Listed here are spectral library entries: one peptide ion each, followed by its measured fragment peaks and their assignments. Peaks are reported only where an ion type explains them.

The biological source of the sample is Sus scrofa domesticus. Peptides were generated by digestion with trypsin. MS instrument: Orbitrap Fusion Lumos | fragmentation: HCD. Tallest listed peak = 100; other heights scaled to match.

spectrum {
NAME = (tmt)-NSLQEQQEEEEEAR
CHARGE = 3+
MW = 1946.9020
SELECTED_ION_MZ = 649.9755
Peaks
158.092 10.2 = y1-NH3
175.119 44.5 = y1
230.170 100.0 = cleaved tag
241.081 33.4 = int. EE-H2O
246.156 28.7 = y2
259.092 12.5 = int. EE
344.213 16.7 = b1
375.198 13.1 = y3
413.234 9.9 = b2-H2O
431.245 58.9 = b2
504.241 12.5 = y4
516.334 23.4 = a3
526.318 8.8 = b3-H2O
544.329 61.9 = b3
633.284 15.7 = y5
644.394 11.1 = a4
672.388 54.1 = b4
744.313 9.3 = y6-H2O
762.326 26.0 = y6
773.436 9.7 = a5
801.430 26.3 = b5
873.358 9.4 = y7-H2O
891.368 18.3 = y7
929.488 7.4 = b6
1001.417 7.7 = y8-H2O
1002.401 10.8 = y8-NH3
1019.426 13.9 = y8
}
Match confidence: almost certain, 99%

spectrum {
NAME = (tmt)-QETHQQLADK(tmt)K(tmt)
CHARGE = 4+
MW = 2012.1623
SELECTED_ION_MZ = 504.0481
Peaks
110.071 49.7 = immonium H
230.170 100.0 = cleaved tag
358.228 11.8 = b1
367.270 17.6 = y2²⁺
376.276 50.3 = y1
427.222 9.6 = b5²⁺
459.275 8.8 = a2
460.303 13.4 = y4²⁺
487.272 26.0 = b2
516.846 16.6 = y5²⁺
560.324 7.3 = a3
570.309 8.5 = b3-H2O
572.364 9.1 = y6-NH3²⁺
580.873 13.8 = y6²⁺
588.319 29.5 = b3
636.389 7.8 = y7-NH3²⁺
644.903 12.3 = y7²⁺
725.379 14.6 = b4
}
Match confidence: almost certain, 99%

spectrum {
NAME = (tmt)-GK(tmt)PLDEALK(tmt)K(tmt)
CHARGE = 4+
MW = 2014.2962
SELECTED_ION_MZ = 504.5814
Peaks
230.170 100.0 = cleaved tag
287.192 4.7 = b1
322.728 8.8 = b2²⁺
376.276 58.7 = y1
427.798 4.5 = b4²⁺
459.330 10.7 = y4²⁺
485.311 23.5 = b5²⁺
523.852 17.4 = y5²⁺
549.832 12.2 = b6²⁺
581.367 5.6 = y6²⁺
585.351 10.1 = b7²⁺
686.434 14.9 = y8²⁺
1098.656 4.5 = b6
}
Match confidence: almost certain, 99%

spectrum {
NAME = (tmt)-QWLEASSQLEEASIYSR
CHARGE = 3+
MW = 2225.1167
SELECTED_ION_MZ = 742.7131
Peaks
136.076 11.1 = immonium Y
158.092 7.8 = y1-NH3
175.119 24.6 = y1
215.139 6.9 = int. LE-CO
216.098 12.9 = int. SQ
230.170 29.1 = cleaved tag
241.082 6.7 = int. EE-H2O
243.134 9.6 = int. LE
245.124 12.6 = y2-NH3
251.102 4.4 = int. YS
259.092 5.3 = int. EE
262.151 10.1 = y2
270.108 8.9 = int. EAS-H2O
288.119 4.4 = int. EAS
330.234 8.1 = a1
358.229 41.5 = b1
408.188 14.0 = y3-NH3
425.214 19.4 = y3
516.314 9.7 = a2
538.298 10.7 = y4
544.308 66.5 = b2
625.330 27.5 = y5
629.397 9.3 = a3
657.392 60.6 = b3
696.367 34.2 = y6
758.440 11.5 = a4
786.434 100.0 = b4
807.398 8.5 = y7-H2O
825.409 35.4 = y7
829.477 5.1 = a5
857.472 40.6 = b5
916.509 4.5 = a6
926.493 13.1 = b6-H2O
936.441 9.2 = y8-H2O
944.503 16.2 = b6
954.451 44.3 = y8
1013.524 12.6 = b7-H2O
1031.533 5.9 = b7
1067.535 22.2 = y9
1141.582 5.0 = b8-H2O
1159.594 8.1 = b8
1178.570 4.5 = y10-NH3
}
Match confidence: almost certain, 99%

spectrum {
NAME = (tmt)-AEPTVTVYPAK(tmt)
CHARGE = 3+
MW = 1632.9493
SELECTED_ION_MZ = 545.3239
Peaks
136.076 46.7 = immonium Y
173.128 9.4 = int. TV-CO
181.097 3.7 = int. PT-H2O
183.113 10.3 = int. TV-H2O
199.107 3.0 = int. PT
201.123 5.4 = int. TV
230.170 62.6 = cleaved tag
272.686 33.9 = y3²⁺
273.212 7.7 = a1
301.207 17.6 = b1
376.276 74.5 = y1
402.255 16.9 = a2
430.250 100.0 = b2
430.287 10.9 = y2-NH3
447.313 80.1 = y2
526.354 3.0 = y3-H2O
527.303 19.0 = b3
600.355 15.8 = a4
610.340 41.3 = b4-H2O
628.350 96.3 = b4
699.424 23.3 = a5
707.429 30.5 = y4
709.408 6.2 = b5-H2O
727.418 47.9 = b5
800.471 7.4 = a6
810.455 86.3 = b6-H2O
828.466 45.7 = b6
899.539 4.4 = a7
909.523 6.5 = b7-H2O
927.534 7.5 = b7
}
Match confidence: almost certain, 99%